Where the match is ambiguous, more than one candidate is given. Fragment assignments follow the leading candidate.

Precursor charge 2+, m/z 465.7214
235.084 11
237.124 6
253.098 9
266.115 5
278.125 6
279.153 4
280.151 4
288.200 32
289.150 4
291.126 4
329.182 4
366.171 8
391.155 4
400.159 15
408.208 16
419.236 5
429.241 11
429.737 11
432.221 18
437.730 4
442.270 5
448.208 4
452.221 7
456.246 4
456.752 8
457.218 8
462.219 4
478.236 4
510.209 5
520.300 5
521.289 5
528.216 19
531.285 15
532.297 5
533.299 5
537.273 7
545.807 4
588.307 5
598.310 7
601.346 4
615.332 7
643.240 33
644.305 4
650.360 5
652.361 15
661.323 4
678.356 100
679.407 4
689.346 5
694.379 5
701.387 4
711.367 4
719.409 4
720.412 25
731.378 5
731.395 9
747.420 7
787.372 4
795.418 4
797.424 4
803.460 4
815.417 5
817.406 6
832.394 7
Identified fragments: 678.356 [y(5)], 643.240 [b(5)], 288.200 [y(2)], 528.216 [b(4)], 408.208 [y(6)^2+], 531.285 [y(4)], 400.159 [b(3)], 235.084 [b(2)-H2O], 815.417 [y(6)], 510.209 [b(4)-H2O], 661.323 [y(5)-NH3], 391.155 [int FQD]
Assignment: DHFQDLR
Probability: 0.99
Elemental formula: C40H59N13O13; Calculated mass: 929.4355 Da; Intensity explained: 44%; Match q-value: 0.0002; From protein: Disks large homolog 5 (DLG5, Q8TDM6); Location: 66-72; Observed mass: 929.428 Da; Stretches of unproven order: L6-R7

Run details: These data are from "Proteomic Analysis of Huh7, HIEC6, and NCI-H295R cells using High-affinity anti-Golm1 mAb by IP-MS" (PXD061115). Source species: Homo sapiens. Conditions of this sample: strain: NCI-H295R; treatment: control IgG pull-down; extract: immunoprecipitation. The proteins had been digested by trypsin. Data were collected on Bruker Daltonics timsTOF series.